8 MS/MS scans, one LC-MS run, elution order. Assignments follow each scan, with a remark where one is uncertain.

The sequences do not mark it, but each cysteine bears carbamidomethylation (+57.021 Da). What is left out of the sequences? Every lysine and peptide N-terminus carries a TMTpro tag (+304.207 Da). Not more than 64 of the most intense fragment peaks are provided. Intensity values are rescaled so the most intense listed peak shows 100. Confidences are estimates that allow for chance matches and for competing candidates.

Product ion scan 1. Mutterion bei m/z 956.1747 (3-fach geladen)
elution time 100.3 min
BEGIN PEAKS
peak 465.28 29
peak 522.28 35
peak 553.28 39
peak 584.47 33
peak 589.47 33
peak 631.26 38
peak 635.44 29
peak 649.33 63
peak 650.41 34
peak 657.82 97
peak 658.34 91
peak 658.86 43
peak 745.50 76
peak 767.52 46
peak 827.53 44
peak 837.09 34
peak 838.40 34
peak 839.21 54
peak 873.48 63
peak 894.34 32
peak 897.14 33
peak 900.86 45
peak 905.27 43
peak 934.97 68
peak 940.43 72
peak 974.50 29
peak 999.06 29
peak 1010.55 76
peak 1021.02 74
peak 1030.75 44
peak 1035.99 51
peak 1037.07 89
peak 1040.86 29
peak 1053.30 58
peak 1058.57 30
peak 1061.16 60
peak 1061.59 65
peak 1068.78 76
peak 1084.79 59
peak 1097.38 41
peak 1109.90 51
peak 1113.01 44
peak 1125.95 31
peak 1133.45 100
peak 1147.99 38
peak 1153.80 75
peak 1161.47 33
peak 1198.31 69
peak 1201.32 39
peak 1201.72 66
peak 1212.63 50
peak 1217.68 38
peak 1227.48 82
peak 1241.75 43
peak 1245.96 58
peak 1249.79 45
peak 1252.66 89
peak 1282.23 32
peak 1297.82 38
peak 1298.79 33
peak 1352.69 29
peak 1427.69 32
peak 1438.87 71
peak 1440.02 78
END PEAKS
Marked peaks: 589.47 y5+; 745.50 y7+ +GV; 873.48 y8+ +Q; 1010.55 y9+ +H; 1252.66 y12+ +GGQ; 1438.87 y14+ +SV; 1201.32 y23++; 465.28 b1+ +C; 649.33 b3+ +PS; 974.50 b6+ +PPM; 1427.69 b10+; 1212.63 b20++; 1297.82 b22++ +GL; 650.41 b3+ iso1; 1440.02 y14+ iso1
First choice: CPSPPMINLISVGGQHQGVFGLPR via the M+1 peak
Certainty: 85%
Could also be: something else, 15%
Modified residues: only the fixed ones

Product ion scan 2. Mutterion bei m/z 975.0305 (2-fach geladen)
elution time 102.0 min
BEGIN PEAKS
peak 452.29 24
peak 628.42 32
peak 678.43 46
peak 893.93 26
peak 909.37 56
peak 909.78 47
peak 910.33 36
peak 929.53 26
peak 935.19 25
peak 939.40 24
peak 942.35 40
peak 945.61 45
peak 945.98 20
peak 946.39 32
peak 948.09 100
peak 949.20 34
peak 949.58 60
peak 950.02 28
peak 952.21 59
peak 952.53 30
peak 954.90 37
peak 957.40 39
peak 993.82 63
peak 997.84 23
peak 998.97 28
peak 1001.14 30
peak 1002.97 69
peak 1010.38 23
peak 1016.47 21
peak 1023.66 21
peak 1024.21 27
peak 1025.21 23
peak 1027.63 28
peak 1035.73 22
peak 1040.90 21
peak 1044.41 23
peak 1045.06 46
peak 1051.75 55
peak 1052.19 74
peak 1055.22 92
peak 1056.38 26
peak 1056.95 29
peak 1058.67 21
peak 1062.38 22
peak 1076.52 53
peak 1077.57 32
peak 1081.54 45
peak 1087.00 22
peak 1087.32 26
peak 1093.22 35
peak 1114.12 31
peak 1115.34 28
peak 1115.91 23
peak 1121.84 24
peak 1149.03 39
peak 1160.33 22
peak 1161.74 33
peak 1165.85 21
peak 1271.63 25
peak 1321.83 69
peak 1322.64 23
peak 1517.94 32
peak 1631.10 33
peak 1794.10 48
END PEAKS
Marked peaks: 628.42 y5+; 1271.63 y10+; 452.29 b1+ +F; 678.43 b3+ +LL; 1161.74 b7+; 1321.83 b8+ +C; 1517.94 b10+ +PV; 1631.10 b11+ +L; 1794.10 b12+ +Y; 1322.64 b8+ iso1
First choice: FLLNQQICPVLYH
Certainty: 45%
Could also be: something else, 55%

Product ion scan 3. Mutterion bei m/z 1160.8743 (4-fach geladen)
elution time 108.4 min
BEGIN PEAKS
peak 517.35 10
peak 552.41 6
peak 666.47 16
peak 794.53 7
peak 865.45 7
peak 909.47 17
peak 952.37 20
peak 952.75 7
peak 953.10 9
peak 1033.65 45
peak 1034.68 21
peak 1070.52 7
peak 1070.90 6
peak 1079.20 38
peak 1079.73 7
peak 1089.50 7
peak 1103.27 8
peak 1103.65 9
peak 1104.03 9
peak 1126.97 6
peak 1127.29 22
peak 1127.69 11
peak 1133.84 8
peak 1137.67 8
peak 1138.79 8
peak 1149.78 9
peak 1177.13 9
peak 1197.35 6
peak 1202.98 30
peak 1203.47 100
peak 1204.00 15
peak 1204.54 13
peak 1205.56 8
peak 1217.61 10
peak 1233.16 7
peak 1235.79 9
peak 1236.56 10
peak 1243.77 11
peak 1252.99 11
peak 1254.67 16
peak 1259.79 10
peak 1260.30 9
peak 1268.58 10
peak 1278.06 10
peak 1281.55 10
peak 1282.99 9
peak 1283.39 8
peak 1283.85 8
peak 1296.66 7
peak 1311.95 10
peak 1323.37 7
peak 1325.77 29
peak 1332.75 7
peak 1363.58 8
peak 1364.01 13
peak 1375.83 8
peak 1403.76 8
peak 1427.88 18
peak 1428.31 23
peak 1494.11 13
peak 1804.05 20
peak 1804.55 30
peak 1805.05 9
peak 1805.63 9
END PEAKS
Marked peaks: 552.41 y2+ +TK; 666.47 y3+ +N; 865.45 y5+ +AQ; 1033.65 y7+ +PA; 517.35 y7++; 1332.75 y10+ +ALD; 909.47 b4+; 1427.88 b15++; 952.37 b15+++; 1070.52 b18+++ +PAW; 1103.65 b19+++ +V; 1127.29 b20+++ +A; 1804.05 b22++ +LD; 1325.77 b26+++; 1363.58 b27+++ +N; 1243.77 y9-H2O+; 1282.99 y26+++ or b25+++; 1034.68 y7+ iso1
First choice: YYYDGKDYIEFNKEIPAWVALDPAAQNTK via the M+1 peak
Certainty: 50%
Could also be: YYYDGKDYIEFN[+0.9840]KEIPAWVALDPAAQNTK, 30%; something else, 20%

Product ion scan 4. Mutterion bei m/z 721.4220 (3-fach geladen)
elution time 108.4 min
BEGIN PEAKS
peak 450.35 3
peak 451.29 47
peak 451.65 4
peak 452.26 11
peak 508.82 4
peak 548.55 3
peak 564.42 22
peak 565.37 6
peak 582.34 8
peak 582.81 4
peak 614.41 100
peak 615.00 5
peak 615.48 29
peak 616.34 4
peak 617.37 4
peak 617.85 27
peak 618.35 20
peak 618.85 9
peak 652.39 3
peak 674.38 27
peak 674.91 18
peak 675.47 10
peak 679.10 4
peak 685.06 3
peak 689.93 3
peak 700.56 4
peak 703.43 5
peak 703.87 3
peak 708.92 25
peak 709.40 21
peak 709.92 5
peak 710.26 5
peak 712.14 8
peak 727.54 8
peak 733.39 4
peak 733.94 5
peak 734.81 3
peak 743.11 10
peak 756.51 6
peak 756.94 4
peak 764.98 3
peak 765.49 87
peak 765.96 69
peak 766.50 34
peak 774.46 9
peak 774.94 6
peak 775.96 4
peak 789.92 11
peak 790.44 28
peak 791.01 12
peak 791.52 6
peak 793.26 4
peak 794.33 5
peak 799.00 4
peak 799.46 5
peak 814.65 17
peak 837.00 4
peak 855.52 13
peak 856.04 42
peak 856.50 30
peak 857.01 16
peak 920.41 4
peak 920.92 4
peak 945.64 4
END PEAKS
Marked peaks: 451.29 y1+ +K; 614.41 y2+ +Y; 727.54 y3+ +L; 814.65 y4+ +S; 617.37 b4+; 617.85 b10++; 674.38 b11++ +L; 774.46 b13++ +SL; 856.04 b14++ +Y; 708.92 b12-H2O++; 765.49 b13-H2O++
First choice: GLAAVNADFALSLYK via the M+1 peak
Certainty: 90%
Could also be: -
Modified residues: only the fixed ones

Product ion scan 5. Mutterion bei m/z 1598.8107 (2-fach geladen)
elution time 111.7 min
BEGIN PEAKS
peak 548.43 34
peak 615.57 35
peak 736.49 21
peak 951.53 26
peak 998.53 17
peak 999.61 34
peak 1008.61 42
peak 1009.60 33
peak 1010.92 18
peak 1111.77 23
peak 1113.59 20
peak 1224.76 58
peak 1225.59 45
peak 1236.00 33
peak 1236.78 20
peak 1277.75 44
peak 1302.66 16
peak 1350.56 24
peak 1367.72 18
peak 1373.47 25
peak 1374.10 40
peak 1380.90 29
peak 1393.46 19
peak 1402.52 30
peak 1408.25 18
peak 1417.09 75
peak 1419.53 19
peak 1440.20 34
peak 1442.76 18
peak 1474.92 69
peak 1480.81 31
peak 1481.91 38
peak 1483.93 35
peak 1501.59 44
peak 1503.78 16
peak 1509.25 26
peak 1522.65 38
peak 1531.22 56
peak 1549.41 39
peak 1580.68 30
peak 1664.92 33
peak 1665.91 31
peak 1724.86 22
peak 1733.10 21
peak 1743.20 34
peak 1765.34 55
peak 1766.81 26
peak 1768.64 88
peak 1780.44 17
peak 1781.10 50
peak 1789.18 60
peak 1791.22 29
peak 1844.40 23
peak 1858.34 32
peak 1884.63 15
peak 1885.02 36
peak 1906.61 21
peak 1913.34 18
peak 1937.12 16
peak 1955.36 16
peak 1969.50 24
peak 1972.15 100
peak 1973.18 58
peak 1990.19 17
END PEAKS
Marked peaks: 548.43 y2+ +PK; 736.49 y4+ +GM; 951.53 y6+ +SQ; 1008.61 y7+ +G; 1480.81 y11+; 1664.92 y13+ +AL; 1885.02 y15+ +GY; 1972.15 y16+ +S; 998.53 b6+; 1111.77 b7+ +L; 1224.76 b8+ +I; 1503.78 a11+; 1009.60 y7+ iso1; 1225.59 b8+ iso1; 1665.91 y13+ iso1; 1973.18 y16+ iso1
First choice: SQMESMLISGYALNCVVGSQGMPK via the M+1 peak
Certainty: 98%
Could also be: -
Modified residues: only the fixed ones

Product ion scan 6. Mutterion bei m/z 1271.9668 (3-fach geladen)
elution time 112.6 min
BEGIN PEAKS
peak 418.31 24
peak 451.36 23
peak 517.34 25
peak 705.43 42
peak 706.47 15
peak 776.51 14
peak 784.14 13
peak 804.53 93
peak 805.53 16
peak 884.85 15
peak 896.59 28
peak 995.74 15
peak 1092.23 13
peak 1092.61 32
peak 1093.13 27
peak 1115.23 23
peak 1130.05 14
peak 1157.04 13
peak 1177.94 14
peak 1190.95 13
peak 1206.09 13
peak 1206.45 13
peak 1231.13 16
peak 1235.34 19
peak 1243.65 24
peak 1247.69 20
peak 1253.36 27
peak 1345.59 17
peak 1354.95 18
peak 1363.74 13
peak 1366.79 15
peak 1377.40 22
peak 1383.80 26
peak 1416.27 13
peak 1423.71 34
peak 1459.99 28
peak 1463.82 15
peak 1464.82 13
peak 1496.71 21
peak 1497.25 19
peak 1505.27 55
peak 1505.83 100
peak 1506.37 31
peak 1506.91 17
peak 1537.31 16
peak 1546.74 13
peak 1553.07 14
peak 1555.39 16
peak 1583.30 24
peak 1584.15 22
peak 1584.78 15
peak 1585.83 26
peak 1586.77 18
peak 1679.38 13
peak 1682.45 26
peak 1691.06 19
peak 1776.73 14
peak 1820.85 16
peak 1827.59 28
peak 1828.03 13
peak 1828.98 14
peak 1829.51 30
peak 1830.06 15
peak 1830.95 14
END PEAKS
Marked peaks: 451.36 y1+ +K; 896.59 y5+; 995.74 y6+ +V; 1247.69 y8+ +DH; 1463.82 y10+ +SE; 1363.74 y20++; 1505.27 y22++ +PW; 1583.30 y24++ +GV; 418.31 b1+ +L; 517.34 b2+ +V; 705.43 b4+ +MG; 804.53 b5+ +V; 1585.83 b11+; 776.51 a5+; 706.47 b4+ iso1; 805.53 b5+ iso1; 1464.82 y10+ iso1; 1586.77 b11+ iso1
First choice: LVMGVPWYGYDYTCLNLSEDHVCTIAK via the M+1 peak
Certainty: 45%
Could also be: LVMGVPWYGYDYTCLN[+0.9840]LSEDHVCTIAK, 30%; something else, 25%

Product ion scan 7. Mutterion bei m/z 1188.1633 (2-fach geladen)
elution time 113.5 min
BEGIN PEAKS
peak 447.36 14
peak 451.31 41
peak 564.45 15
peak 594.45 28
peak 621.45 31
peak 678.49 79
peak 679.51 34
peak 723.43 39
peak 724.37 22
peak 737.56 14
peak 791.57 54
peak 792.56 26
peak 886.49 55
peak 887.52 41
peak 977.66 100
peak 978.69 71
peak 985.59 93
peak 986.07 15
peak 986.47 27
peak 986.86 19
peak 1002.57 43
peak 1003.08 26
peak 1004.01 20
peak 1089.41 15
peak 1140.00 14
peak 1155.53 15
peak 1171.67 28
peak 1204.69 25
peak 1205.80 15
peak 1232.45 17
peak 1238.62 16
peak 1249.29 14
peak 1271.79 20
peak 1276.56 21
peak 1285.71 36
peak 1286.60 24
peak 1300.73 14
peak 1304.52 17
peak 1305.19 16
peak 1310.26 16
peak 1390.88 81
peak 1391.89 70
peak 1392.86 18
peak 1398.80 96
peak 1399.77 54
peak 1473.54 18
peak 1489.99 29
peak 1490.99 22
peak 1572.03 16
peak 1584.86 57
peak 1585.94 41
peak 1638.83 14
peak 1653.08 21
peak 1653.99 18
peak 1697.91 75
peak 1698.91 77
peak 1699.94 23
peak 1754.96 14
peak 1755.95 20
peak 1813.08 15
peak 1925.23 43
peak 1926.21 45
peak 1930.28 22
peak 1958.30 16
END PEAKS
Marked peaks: 451.31 y1+ +K; 564.45 y2+ +I; 621.45 y3+ +G; 678.49 y4+ +G; 791.57 y5+ +L; 977.66 y6+ +W; 1204.69 y8+ +NI; 1390.88 y10+ +GE; 1489.99 y11+ +V; 1653.08 y12+ +Y; 447.36 b2+ +AA; 594.45 b3+ +F; 723.43 b4+ +E; 886.49 b5+ +Y; 985.59 b6+ +V; 1171.67 b8+ +GE; 1285.71 b9+ +N; 1398.80 b10+ +I; 1584.86 b11+ +W; 1697.91 b12+ +L; 1754.96 b13+ +G; 679.51 y4+ iso1; 724.37 b4+ iso1; 792.56 y5+ iso1; 978.69 y6+ iso1; 1205.80 y8+ iso1; 1286.60 b9+ iso1; 1391.89 y10+ iso1; 1399.77 b10+ iso1; 1490.99 y11+ iso1; 1585.94 b11+ iso1; 1653.99 y12+ iso1; 1698.91 b12+ iso1
First choice: AAFEYVGENIWLGGIK
Certainty: 99%
Could also be: -
Modified residues: only the fixed ones | Precursor mass error: -2.6 ppm

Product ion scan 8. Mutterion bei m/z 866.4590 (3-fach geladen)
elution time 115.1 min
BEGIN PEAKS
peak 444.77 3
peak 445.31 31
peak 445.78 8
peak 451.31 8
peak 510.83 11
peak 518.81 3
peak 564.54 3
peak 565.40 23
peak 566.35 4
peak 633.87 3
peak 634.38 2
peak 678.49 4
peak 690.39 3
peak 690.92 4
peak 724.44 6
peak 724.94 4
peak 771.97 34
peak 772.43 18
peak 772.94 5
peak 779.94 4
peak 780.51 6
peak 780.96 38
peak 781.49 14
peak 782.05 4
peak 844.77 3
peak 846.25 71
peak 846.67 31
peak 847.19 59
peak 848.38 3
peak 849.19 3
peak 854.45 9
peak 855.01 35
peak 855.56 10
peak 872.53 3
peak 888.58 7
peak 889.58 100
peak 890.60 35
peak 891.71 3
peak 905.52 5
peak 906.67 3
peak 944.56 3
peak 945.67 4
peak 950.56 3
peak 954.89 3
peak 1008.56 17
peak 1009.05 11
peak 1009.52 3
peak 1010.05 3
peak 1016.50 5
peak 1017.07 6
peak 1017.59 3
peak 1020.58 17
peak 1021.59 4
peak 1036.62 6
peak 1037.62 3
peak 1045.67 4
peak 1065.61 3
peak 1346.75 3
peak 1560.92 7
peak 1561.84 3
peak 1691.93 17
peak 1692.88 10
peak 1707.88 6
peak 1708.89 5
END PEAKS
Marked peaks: 451.31 y1+ +K; 565.40 y2+ +N; 678.49 y3+ +I; 889.58 y5+ +PN; 445.31 y5++; 1036.62 y6+ +M[+15.9949]; 518.81 y6++; 781.49 b4+; 944.56 b5+ +Y; 1045.67 b6+ +T; 1346.75 b8+ +WD; 724.44 b9++ +T; 1560.92 b10+ +L; 780.96 b10++; 1707.88 b11+ +M[+15.9949]; 854.45 b11++; 1016.50 b14++ +PNI; 872.53 y5-NH3+; 771.97 b10-H2O++; 566.35 y2+ iso1; 890.60 y5+ iso1; 1561.84 b10+ iso1; 1708.89 b11+ iso1
First choice: AEYLYTWDTLM[+15.9949]PNINK via the M+1 peak
Certainty: 99%
Could also be: -
Modified residues: oxidation on M11

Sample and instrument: The biological material was derived from Macaca mulatta. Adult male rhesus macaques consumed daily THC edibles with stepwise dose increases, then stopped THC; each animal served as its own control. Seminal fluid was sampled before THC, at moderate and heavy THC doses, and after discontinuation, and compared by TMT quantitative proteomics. Conditions of this sample: run type: fraction series; material: seminal fluid; mixed conditions: pre-THC, moderate THC, heavy THC and post-discontinuation samples plus pooled reference. Proteins were cut into peptides with trypsin. Analysis was carried out on Orbitrap Fusion. The fragment scans are low resolution (about ±0.5 m/z).